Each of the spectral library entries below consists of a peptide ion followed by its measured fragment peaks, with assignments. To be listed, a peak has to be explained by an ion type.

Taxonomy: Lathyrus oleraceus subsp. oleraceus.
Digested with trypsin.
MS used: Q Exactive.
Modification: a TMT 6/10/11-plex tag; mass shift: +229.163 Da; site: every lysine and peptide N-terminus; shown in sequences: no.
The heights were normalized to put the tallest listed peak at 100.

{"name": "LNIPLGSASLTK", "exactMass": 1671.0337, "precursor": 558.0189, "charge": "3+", "ms2": [[1064.629,4,"b9-H2O"],[924.570,3,"b7"],[906.559,7,"b7-H2O"],[892.529,3,"y7"],[874.517,3,"y7-H2O"],[837.537,8,"b6"],[780.518,11,"b5"],[752.523,5,"a5"],[748.476,3,"y5"],[730.463,2,"y5-H2O"],[677.439,16,"y4"],[667.432,15,"b4"],[659.429,5,"y4-H2O"],[590.407,12,"y3"],[570.381,100,"b3"],[542.386,37,"a3"],[477.323,52,"y2"],[457.297,67,"b2"],[429.302,5,"a2"],[376.275,27,"y1"],[343.254,11,"b1"],[315.259,4,"a1"],[268.165,5,"int. PLG"],[230.170,27,"intact tag"],[211.144,4,"int. IP"],[201.123,2,"int. SL"],[183.149,7,"int. IP-CO"],[173.128,6,"int. SL-CO"],[159.076,2,"int. SA"],[145.061,2,"int. GS"]]}
How sure: 0.99